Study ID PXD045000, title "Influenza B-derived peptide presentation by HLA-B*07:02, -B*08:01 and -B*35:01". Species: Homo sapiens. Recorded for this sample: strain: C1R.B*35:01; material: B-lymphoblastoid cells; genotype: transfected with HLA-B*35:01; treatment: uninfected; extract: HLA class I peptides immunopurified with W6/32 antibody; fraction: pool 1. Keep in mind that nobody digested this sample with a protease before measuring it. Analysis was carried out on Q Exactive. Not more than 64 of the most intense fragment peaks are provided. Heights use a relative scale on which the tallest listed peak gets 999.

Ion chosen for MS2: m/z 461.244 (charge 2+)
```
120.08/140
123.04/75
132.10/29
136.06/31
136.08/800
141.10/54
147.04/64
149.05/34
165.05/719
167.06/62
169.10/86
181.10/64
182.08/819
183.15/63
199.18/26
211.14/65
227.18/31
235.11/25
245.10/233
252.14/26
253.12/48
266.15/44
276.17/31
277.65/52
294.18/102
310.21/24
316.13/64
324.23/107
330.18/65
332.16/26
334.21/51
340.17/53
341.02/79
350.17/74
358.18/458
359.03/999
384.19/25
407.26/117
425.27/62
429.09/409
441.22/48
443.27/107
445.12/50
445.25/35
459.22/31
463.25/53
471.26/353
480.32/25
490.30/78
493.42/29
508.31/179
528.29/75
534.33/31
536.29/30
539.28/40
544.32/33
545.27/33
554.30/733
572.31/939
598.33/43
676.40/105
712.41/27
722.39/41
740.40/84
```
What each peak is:
136.08: imm Y
141.10: PA-CO internal
169.10: PA internal
181.10: b2-CH4SO
182.08: y1
183.15: PI-CO internal
199.18: II-CO internal
211.14: PI internal
227.18: II internal
235.11: y2-H2O
245.10: b2
253.12: y2
294.18: b3-CH4SO
324.23: PII internal
330.18: a3
332.16: y3-H2O
340.17: b3-H2O
350.17: y3
358.18: b3
407.26: b4-CH4SO
425.27: PIIT internal
471.26: b4
508.31: b5-CH4SO
544.32: a5
554.30: b5-H2O
572.31: b5
676.40: b7-CH4SO
712.41: a7
722.39: b7-H2O
740.40: b7
Best hit: M[+15.9949]PIITPAY, probability 99%
PTMs: oxidation on M1 | Elemental formula: C43H68N8O12S | Explained intensity: 62% | Cleavages seen: 6 of 7 | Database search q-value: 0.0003